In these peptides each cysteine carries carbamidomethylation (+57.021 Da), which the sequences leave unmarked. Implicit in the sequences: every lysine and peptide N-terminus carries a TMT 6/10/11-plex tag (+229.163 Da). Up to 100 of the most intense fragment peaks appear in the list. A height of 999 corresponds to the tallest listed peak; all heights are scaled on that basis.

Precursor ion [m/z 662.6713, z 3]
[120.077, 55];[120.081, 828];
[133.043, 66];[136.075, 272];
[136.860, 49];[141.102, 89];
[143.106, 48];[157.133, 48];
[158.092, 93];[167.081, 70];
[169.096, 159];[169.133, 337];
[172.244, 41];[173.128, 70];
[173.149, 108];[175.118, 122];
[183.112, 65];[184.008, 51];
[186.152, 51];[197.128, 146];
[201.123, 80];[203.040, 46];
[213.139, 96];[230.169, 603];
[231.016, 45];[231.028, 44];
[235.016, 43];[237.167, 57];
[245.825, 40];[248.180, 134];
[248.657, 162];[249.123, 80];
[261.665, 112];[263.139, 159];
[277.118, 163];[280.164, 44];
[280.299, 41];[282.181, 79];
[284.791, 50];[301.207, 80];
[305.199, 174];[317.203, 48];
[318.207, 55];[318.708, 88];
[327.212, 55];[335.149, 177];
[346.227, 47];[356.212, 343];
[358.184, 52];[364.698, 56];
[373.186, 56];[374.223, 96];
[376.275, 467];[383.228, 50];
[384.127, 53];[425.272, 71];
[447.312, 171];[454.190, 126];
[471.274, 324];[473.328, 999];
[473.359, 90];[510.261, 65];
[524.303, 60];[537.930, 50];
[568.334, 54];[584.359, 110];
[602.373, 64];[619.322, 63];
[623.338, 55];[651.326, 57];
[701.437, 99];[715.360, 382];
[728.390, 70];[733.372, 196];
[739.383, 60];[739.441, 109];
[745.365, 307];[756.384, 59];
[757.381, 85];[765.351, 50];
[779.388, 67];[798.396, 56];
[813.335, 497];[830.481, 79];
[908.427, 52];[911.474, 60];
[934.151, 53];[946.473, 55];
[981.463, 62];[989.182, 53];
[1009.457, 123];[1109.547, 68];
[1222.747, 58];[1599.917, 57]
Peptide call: GS[+79.9663]PFDPVFEVEPK
Est. probability: 99%
Other possibilities: none close
Modifications: phosphorylation on S2
Formula: C84[13C]8H139N16[15N]2O28P
Calculated mass: 1984.9953 Da
Precursor error: -1.6 ppm
Explained intensity: 41%
Precursor neutral mass: 1984.992 Da
Marked peaks: 376.275: y1; 473.328: y2; 237.167: y2^2+; 602.373: y3; 701.437: y4; 830.481: y5; 454.190: b2; 813.335: b5; 1009.457: b7; 584.359: y3-H2O; 356.212: b2-H3PO4; 715.360: b5-H3PO4; 911.474: b7-H3PO4; 981.463: a7; 120.081: imm F; 230.169: tag ion

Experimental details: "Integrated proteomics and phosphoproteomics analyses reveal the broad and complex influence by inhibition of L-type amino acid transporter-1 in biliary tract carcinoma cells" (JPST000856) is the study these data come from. Sample from Homo sapiens. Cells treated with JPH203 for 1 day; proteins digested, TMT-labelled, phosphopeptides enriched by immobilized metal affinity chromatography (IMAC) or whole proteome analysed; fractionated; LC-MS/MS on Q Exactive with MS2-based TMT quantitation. The sample: strain: HuCCT1; material: biliary tract cancer cells; extract: IMAC phosphopeptide enrichment. The protease here was trypsin. Which instrument? Q Exactive.